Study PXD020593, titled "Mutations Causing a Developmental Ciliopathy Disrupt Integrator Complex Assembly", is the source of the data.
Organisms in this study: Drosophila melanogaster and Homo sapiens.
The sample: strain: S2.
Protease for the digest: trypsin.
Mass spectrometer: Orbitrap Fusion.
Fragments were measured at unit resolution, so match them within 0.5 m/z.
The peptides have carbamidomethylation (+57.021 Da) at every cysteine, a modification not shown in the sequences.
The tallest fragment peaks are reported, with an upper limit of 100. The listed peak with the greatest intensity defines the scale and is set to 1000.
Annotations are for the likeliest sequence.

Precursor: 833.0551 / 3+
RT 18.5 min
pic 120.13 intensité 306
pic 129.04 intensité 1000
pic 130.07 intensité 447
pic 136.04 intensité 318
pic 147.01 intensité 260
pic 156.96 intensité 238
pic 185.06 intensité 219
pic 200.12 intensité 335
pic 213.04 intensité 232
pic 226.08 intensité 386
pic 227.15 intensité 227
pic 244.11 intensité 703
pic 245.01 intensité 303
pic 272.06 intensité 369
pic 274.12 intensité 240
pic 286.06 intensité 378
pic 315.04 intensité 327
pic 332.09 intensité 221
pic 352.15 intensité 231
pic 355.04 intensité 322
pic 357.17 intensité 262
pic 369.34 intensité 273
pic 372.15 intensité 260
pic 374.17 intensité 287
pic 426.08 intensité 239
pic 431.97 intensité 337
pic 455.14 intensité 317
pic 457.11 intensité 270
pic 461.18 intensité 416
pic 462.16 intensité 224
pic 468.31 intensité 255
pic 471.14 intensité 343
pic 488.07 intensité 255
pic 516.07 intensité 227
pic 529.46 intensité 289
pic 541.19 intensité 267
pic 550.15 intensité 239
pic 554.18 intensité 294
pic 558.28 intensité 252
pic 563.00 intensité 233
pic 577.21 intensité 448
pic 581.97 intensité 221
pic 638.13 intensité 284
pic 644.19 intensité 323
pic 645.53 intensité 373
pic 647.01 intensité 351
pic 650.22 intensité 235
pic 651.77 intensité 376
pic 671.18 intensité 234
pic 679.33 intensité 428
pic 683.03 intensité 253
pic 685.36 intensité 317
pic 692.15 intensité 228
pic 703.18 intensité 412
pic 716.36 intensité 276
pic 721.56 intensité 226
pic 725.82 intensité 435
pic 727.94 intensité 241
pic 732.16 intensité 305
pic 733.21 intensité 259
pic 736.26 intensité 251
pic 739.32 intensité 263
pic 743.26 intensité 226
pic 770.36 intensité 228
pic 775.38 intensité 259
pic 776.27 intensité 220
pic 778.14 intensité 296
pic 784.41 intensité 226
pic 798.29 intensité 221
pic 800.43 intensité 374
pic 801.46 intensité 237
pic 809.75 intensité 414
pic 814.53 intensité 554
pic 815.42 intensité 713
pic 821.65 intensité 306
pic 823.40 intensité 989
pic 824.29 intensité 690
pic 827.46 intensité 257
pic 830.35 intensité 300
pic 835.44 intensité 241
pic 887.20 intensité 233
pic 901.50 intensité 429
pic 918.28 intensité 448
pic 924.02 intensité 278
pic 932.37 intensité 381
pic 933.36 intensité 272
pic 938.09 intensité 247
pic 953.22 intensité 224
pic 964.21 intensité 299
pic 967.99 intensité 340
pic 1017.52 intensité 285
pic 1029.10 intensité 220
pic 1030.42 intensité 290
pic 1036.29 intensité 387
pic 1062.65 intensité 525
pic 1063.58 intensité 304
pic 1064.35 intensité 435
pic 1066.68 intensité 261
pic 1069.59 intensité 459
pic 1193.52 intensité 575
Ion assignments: {"120.13": "F immonium", "129.04": "y1-H2O", "136.04": "Y immonium", "147.01": "y1", "226.08": "y2-H2O", "244.11": "y2", "286.06": "b3", "372.15": "y3", "468.31": "y4-H2O", "644.19": "y6", "679.33": "y13^2", "736.26": "y14^2", "778.14": "b7", "809.75": "y15^2", "830.35": "y8", "901.50": "y9", "967.99": "y18^2", "1030.42": "y10"}
Best match: LGDYNTNTFNPTEEAGEASNKPK
Conf.: 99%
Mods: none; Error: +1.2 ppm; Explained intensity: 21%; Backbone bonds with an ion: 13 of 22; From protein: RNase NYN domain-containing protein (CG13588, Q9W135); Position in protein: 317-339; Observed mass: 2496.143 Da; Order not fixed by the main ion series: L1-D3, Y4-N5, T6-N7, P11-E13, G16-E17, A18-N20